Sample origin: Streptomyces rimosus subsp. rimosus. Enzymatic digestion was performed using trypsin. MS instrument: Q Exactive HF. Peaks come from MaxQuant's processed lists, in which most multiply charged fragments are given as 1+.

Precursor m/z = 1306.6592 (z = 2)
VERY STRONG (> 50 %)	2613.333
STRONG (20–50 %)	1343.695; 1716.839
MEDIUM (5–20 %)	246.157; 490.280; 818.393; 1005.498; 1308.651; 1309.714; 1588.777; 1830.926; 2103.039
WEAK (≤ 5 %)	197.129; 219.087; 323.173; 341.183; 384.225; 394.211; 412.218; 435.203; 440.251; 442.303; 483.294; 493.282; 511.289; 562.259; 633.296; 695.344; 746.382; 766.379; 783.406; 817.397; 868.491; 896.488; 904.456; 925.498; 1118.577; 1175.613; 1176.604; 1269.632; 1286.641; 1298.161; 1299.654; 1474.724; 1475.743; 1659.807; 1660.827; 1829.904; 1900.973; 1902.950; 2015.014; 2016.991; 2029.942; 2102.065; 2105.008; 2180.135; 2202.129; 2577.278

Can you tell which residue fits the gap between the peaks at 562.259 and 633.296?
Taking the difference yields 71.037, in agreement with alanine (A), residue mass 71.037.

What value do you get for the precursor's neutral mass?
Take the m/z, subtract 1.00728, multiply what remains by 2, and you get 2611.304 Da.

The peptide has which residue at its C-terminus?
Arginine, symbol R.

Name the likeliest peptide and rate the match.
1. ASGPVVSNALGANMPAGITSALAGGSDAR (0.99)

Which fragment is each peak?
246.157 (y2); 341.183 (int(SGPV)); 384.225 (a5); 394.211 (b5-H2O); 412.218 (b5); 440.251 (int(PAGIT)); 483.294 (a6); 493.282 (b6-H2O); 511.289 (b6); 562.259 (y6); 633.296 (y7); 695.344 (b8-NH3); 746.382 (y8); 766.379 (b9-NH3); 783.406 (b9); 868.491 (a10); 896.488 (b10); 904.456 (y10); 1005.498 (y11); 1118.577 (y12); 1175.613 (y13); 1269.632 (b14); 1298.161 (p-NH3 2+); 1343.695 (y15); 1474.724 (y16); 1588.777 (y17); 1659.807 (y18); 1716.839 (y19); 1829.904 (y20); 1900.973 (y21); 2015.014 (y22); 2102.065 (y23)

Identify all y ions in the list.
y2, y6, y7, y8, y10, y11, y12, y13, y15, y16, y17, y18, y19, y20, y21, y22 and y23.

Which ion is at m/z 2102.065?
The ion y23 accounts for m/z 2102.065: the last 23 residues (SNALGANMPAGITSALAGGSDAR), charge 1+.

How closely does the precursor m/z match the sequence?
The calculated m/z comes out at 1306.6585, for an error of +0.5 ppm.

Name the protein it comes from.
Lipid II isoglutaminyl synthase (glutamine-hydrolyzing) subunit MurT (murT, A0ABY3ZEP3), residues 81 to 109.